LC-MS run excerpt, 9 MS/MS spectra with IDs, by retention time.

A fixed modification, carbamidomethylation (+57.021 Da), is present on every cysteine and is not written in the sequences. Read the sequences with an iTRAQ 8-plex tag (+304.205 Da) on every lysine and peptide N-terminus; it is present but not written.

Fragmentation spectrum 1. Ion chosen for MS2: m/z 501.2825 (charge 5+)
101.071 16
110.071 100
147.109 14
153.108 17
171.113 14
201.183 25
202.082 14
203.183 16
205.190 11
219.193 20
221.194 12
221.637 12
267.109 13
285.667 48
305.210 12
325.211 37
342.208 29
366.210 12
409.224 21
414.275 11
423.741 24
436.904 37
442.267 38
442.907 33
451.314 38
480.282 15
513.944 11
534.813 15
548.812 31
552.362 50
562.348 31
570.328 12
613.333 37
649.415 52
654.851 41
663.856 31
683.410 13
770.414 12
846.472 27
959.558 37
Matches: {"HQLYIHETVNSNIPTK": 0.99}
Molecular formula: C98[13C]14H180N30[15N]2O32; Protein match: Fibrinogen beta chain (FGB, A0A452ENA3); Observed mass: 2501.376 Da
Identified fragments:
- 451.314: y1
- 552.362: y2
- 649.415: y3
- 325.211: y3^2+
- 442.267: b1
- 221.637: b1^2+
- 570.328: b2
- 285.667: b2^2+
- 683.410: b3
- 342.208: b3^2+
- 846.472: b4
- 423.741: b4^2+
- 959.558: b5
- 480.282: b5^2+
- 548.812: b6^2+
- 366.210: b6^3+
- 613.333: b7^2+
- 409.224: b7^3+
- 663.856: b8^2+
- 442.907: b8^3+
- 770.414: b10^2+
- 513.944: b10^3+
- 654.851: b8-18^2+
- 414.275: a1
- 202.082: NS internal
- 267.109: HE internal
- 101.071: immonium Q
- 110.071: immonium H
- 305.210: cleaved tag

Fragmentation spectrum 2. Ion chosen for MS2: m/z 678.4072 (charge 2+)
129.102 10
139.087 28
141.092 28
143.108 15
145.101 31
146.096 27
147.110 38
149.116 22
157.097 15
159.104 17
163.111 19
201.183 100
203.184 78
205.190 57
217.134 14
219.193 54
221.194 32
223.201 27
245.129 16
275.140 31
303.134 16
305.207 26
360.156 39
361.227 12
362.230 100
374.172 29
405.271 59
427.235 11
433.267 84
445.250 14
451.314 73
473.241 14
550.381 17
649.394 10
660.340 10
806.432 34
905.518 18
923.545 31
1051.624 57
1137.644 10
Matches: {"GAPFEVK": 0.90}
Molecular formula: C49[13C]14H102N14[15N]2O16; Observed mass: 1354.800 Da
Identified fragments:
- 451.314: y1
- 550.381: y2
- 923.545: y5
- 362.230: b1
- 433.267: b2
- 806.432: b5
- 905.518: y5-18
- 405.271: a2
- 305.207: cleaved tag

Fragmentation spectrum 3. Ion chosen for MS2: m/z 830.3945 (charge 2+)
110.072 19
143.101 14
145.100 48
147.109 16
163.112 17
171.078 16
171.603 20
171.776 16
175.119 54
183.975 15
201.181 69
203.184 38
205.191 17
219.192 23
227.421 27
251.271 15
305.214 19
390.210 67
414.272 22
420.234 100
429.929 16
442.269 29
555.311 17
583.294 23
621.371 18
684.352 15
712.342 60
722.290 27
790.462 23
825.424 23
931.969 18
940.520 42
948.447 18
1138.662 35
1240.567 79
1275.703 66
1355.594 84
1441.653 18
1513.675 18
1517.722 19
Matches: {"DYELLCGDNTR": 0.99}
Molecular formula: C62[13C]7H110N19[15N]O25S; Observed mass: 1658.774 Da
Identified fragments:
- 175.119: y1
- 390.210: y3
- 722.290: y6
- 948.447: y8
- 1240.567: y10
- 420.234: b1
- 583.294: b2
- 712.342: b3
- 825.424: b4
- 555.311: a2
- 684.352: a3

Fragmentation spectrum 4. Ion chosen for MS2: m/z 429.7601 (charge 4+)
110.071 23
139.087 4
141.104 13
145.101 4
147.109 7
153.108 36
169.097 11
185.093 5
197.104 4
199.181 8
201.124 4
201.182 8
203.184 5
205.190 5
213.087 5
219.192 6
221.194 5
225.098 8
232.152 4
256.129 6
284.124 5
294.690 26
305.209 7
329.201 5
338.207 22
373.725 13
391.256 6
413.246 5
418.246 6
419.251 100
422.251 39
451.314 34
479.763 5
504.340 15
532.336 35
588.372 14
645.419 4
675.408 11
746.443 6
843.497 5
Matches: {"NLLLDPASHK": 0.99}
Molecular formula: C63[13C]14H130N20[15N]2O21; Observed mass: 1715.011 Da
Identified fragments:
- 451.314: y1
- 588.372: y2
- 294.690: y2^2+
- 675.408: y3
- 338.207: y3^2+
- 746.443: y4
- 373.725: y4^2+
- 843.497: y5
- 422.251: y5^2+
- 479.763: y6^2+
- 419.251: b1
- 532.336: b2
- 645.419: b3
- 329.201: y3-18^2+
- 413.246: y5-18^2+
- 391.256: a1
- 504.340: a2
- 169.097: PA internal
- 197.104: SH-28 internal
- 213.087: DP internal
- 225.098: SH internal
- 256.129: PAS internal
- 284.124: DPA internal
- 110.071: immonium H
- 305.209: cleaved tag

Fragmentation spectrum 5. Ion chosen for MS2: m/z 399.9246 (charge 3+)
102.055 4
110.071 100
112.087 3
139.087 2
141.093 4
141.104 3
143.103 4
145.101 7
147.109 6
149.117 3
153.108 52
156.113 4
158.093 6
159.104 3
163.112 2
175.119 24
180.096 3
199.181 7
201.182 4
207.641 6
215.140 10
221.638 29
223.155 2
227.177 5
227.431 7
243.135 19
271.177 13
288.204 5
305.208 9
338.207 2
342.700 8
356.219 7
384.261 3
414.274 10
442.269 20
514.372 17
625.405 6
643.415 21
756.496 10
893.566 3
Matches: {"HLELLLR": 0.98}
Molecular formula: C48[13C]7H96N15[15N]O13; Observed mass: 1196.752 Da
Identified fragments:
- 175.119: y1
- 288.204: y2
- 514.372: y4
- 643.415: y5
- 756.496: y6
- 442.269: b1
- 221.638: b1^2+
- 342.700: b3^2+
- 158.093: y1-17
- 271.177: y2-17
- 384.261: y3-17
- 625.405: y5-18
- 414.274: a1
- 199.181: LL-28 internal
- 215.140: LE-28 internal
- 227.177: LL internal
- 243.135: LE internal
- 338.207: LEL-18 internal
- 356.219: LEL internal
- 102.055: immonium E
- 110.071: immonium H
- 112.087: immonium R-17

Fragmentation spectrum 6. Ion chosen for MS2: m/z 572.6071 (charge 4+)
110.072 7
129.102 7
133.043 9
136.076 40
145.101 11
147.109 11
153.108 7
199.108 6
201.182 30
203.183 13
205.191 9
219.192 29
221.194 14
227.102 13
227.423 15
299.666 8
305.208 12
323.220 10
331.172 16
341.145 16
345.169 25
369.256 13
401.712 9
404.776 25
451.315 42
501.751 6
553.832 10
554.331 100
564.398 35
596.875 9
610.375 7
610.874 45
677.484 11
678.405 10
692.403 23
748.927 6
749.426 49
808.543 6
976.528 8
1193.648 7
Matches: {"KAPSDLYNIILK": 0.99}
Molecular formula: C85[13C]21H179N24[15N]3O27; Observed mass: 2286.399 Da
Identified fragments:
- 451.315: y1
- 564.398: y2
- 677.484: y3
- 369.256: b1^2+
- 808.543: b2
- 404.776: b2^2+
- 554.331: b5^2+
- 610.874: b6^2+
- 692.403: b7^2+
- 749.426: b8^2+
- 136.076: immonium Y

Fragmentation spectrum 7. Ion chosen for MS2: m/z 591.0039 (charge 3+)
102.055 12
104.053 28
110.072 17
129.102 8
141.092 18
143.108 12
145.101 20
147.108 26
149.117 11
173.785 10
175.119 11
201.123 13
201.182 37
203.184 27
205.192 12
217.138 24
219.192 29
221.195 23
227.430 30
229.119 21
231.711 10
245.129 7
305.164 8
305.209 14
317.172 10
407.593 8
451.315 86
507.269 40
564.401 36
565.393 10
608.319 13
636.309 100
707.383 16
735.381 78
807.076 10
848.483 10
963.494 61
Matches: {"SDEVIDLMIK": 0.99}
Molecular formula: C64[13C]14H135N17[15N]2O24S; Observed mass: 1769.990 Da
Identified fragments:
- 451.315: y1
- 564.401: y2
- 507.269: b2
- 636.309: b3
- 735.381: b4
- 848.483: b5
- 963.494: b6
- 608.319: a3
- 707.383: a4
- 201.123: EV-28 internal
- 217.138: LM-28 internal
- 229.119: EV internal
- 245.129: LM internal
- 102.055: immonium E
- 104.053: immonium M

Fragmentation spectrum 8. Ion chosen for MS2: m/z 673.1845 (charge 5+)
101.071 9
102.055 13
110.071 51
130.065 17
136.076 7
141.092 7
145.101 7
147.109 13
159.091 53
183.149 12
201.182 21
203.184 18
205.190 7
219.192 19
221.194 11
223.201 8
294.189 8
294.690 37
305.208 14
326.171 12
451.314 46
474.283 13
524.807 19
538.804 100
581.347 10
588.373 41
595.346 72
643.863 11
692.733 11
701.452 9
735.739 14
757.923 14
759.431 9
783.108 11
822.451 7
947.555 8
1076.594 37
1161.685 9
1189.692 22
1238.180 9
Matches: {"RFPLEEIPLDEKEAAQWLHK": 0.99}
Molecular formula: C134[13C]21H245N38[15N]3O41; Observed mass: 3360.886 Da
Identified fragments:
- 451.314: y1
- 588.373: y2
- 294.690: y2^2+
- 701.452: y3
- 947.555: b5
- 474.283: b5^2+
- 1076.594: b6
- 538.804: b6^2+
- 1189.692: b7
- 595.346: b7^2+
- 643.863: b8^2+
- 757.923: b10^2+
- 822.451: b11^2+
- 692.733: b12^3+
- 735.739: b13^3+
- 759.431: b14^3+
- 783.108: b15^3+
- 1238.180: b16^2+
- 1161.685: a7
- 326.171: PLD internal
- 101.071: immonium Q
- 102.055: immonium E
- 110.071: immonium H
- 159.091: immonium W

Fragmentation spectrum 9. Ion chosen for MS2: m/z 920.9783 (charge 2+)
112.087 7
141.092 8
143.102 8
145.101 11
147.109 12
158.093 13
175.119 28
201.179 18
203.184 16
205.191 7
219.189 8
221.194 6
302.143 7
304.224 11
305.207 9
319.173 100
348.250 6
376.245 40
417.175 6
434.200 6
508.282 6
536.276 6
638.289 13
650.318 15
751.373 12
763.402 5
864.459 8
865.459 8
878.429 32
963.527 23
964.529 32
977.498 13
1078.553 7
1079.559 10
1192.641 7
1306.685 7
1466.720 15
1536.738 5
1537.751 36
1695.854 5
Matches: {"ACNLDVILGFDGSR": 0.99}
Molecular formula: C72[13C]7H129N22[15N]O25S; Observed mass: 1839.942 Da
Identified fragments:
- 175.119: y1
- 319.173: y3
- 434.200: y4
- 638.289: y6
- 751.373: y7
- 864.459: y8
- 963.527: y9
- 1078.553: y10
- 376.245: b1
- 536.276: b2
- 650.318: b3
- 763.402: b4
- 878.429: b5
- 977.498: b6
- 158.093: y1-17
- 302.143: y3-17
- 417.175: y4-17
- 348.250: a1
- 508.282: a2
- 112.087: immonium R-17
- 865.459: y8 isotope

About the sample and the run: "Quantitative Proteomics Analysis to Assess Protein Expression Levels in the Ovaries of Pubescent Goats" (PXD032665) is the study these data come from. Derived from Capra hircus. Sample details: strain: Anhui white goat; material: ovary; itraq mix: prepubertal and pubertal ovaries. Proteins were digested with trypsin. Instrument of acquisition: Q Exactive HF.